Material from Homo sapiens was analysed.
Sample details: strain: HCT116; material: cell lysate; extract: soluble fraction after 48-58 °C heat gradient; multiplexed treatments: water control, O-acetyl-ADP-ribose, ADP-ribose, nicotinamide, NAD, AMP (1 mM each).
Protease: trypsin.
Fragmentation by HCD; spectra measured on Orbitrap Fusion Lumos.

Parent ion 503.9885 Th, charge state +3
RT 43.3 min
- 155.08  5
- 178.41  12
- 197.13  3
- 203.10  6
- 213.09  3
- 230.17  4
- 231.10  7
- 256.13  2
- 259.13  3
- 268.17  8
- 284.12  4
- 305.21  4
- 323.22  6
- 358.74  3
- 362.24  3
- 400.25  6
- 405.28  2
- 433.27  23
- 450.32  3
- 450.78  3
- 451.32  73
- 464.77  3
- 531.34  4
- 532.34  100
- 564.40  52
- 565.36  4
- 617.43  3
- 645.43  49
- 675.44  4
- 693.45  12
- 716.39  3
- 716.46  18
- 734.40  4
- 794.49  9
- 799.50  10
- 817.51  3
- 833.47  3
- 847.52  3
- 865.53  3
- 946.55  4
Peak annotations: 451.32 [y1 +K(+304.21)] | 564.40 [y2 +L] | 693.45 [y3 +E] | 794.49 [y4 +T] | 865.53 [y5 +A] | 362.24 [b1 +(+304.21)-G] | 433.27 [b2 +A] | 532.34 [b3 +V] | 645.43 [b4 +I] | 716.46 [b5 +A] | 817.51 [b6 +T] | 946.55 [b7 +E] | 675.44 [y3-H2O] | 847.52 [y5-H2O] | 799.50 [b6-H2O] | 405.28 [a2] | 617.43 [a4] | 203.10 [TE-CO internal] | 213.09 [TE-H2O internal] | 231.10 [TE internal] | 305.21 [tag ion]
Candidates, best first:
1. (+304.21)-GAVIATELK(+304.21) | 0.99
Molecular formula: C56[13C]14H122N12[15N]4O19; Calculated mass: 1508.9423 Da; Share of listed intensity explained: 82%; Protein match: Eukaryotic translation initiation factor 3 subunit D (EIF3D, O15371); Protein positions: 418-426; Species: Homo sapiens; Stretches of unproven order: none